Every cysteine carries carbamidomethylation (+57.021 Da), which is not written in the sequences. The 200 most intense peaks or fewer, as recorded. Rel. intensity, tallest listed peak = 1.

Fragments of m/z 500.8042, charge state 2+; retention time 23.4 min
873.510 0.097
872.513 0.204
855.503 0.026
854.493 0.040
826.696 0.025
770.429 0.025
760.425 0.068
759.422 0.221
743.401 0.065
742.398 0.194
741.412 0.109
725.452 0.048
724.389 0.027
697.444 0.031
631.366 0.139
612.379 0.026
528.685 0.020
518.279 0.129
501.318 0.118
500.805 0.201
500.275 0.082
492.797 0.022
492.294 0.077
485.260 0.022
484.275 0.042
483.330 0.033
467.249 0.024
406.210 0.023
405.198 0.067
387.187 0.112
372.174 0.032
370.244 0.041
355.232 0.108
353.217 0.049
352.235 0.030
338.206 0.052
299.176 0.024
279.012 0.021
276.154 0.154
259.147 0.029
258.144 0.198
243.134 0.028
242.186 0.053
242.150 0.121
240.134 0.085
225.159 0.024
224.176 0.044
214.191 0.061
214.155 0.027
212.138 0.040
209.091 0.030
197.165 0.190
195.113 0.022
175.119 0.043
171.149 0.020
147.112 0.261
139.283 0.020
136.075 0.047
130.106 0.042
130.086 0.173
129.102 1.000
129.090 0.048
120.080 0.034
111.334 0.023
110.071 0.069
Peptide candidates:
  KIQLLEEK [very high]
Mods: none
Elemental formula: C45H81N11O14
Calculated mass: 999.5964 Da
Mass error: -2.6 ppm
Share of listed intensity explained: 79%
Observed mass: 999.594 Da
Order not fixed by the main ion series: none
Peak annotations:
147.112 → y1
276.154 → y2
405.198 → y3
518.279 → y4
631.366 → y5
759.422 → y6
872.513 → y7
242.186 → b2
370.244 → b3
483.330 → b4
725.452 → b6
854.493 → b7
129.102 → y1-H2O
130.086 → y1-NH3
258.144 → y2-H2O
387.187 → y3-H2O
741.412 → y6-H2O
742.398 → y6-NH3
224.176 → b2-H2O
225.159 → b2-NH3
352.235 → b3-H2O
353.217 → b3-NH3
214.191 → a2
492.294 → precursor-NH3^2
500.805 → precursor^2
214.155 → IQ-CO internal
242.150 → IQ internal
243.134 → LE internal
355.232 → IQL internal
372.174 → LEE internal
484.275 → QLLE internal
485.260 → LLEE internal
130.106 → y1-H2O isotope
259.147 → y2-H2O isotope
492.797 → precursor-NH3^2 isotope
743.401 → y6-NH3 isotope
760.425 → y6 isotope
855.503 → b7 isotope
873.510 → y7 isotope

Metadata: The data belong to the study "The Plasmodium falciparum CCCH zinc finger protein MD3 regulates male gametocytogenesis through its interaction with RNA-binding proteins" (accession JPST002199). Experimental condition: organism: Plasmodium falciparum. Cleavage enzyme: trypsin. Which fragmentation method? HCD.